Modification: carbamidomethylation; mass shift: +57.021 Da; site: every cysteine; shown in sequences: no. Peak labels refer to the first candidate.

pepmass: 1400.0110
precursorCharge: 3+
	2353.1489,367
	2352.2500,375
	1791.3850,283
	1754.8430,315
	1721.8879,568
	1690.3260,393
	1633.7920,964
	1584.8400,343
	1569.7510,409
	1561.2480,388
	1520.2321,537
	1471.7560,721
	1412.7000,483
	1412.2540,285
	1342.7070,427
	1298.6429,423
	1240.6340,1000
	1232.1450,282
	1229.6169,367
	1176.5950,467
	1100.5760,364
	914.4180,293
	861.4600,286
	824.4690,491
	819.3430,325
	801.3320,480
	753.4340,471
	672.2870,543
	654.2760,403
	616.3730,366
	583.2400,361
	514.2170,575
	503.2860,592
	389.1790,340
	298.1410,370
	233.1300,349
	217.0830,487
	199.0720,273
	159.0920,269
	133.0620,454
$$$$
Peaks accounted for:
503.2860  y4
616.3730  y5 +I
753.4340  y6 +H
824.4690  y7 +A
1100.5760  y9 +FE
1229.6169  y10 +E
1342.7070  y11 +L
1471.7560  y12 +E
1584.8400  y13 +I
1721.8879  y14 +H
861.4600  y14²⁺
1176.5950  y20²⁺
1240.6340  y21²⁺ +K
1520.2321  y26²⁺
1569.7510  y27²⁺ +V
1633.7920  y29²⁺ +GA
1690.3260  y30²⁺ +L
1754.8430  y31²⁺ +E
217.0830  b2 +ES
819.3430  b8
1232.1450  y21-NH3²⁺
1561.2480  y27-NH3²⁺
199.0720  b2-H2O
298.1410  b3-H2O
514.2170  b5-H2O
672.2870  b7-H2O
801.3320  b8-H2O
914.4180  b9-H2O
Call: ESVDTSAELGAVTDEVDKPSSMLDHIELEFEAHINELK
Certainty: fairly high, 90%
Modified residues: none; Elemental formula: C180H285N45O68S; Monoisotopic mass: 4196.9947 Da; Matched intensity: 75%; Bonds covered: 18 of 37; Measured neutral mass: 4197.011 Da; Residues the ladder does not order: E1-S2, V3-A7, G10-A11, T13-D17, P19-D24, F30-E31, N35-K38

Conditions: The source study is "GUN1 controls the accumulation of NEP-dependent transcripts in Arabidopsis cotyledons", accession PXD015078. Species: Arabidopsis thaliana. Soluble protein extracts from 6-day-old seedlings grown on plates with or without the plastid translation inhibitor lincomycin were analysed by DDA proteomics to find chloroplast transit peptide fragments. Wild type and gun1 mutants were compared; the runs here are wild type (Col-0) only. Recorded for this sample: strain: Col-0; genotype: wild type; material: seedlings (cotyledons); treatment: lincomycin; time: 6 days after sowing; extract: soluble protein fraction. For digestion, trypsin was used. MS used: Q Exactive.